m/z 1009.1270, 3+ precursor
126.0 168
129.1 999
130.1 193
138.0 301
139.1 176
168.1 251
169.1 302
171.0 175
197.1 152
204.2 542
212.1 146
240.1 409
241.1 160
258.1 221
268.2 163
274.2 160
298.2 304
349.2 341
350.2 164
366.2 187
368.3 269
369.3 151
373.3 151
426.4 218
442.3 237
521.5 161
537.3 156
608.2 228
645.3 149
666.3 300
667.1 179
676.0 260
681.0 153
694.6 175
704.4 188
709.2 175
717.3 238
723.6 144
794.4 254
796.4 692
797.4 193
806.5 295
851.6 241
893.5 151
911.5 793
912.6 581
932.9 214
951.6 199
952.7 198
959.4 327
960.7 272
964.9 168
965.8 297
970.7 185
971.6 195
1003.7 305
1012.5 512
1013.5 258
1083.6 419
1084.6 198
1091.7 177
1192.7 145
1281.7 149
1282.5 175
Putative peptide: not identified

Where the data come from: Taxon: Homo sapiens. What were the spectra measured on? Orbitrap Fusion Lumos. Fragment tolerance: 0.5 m/z.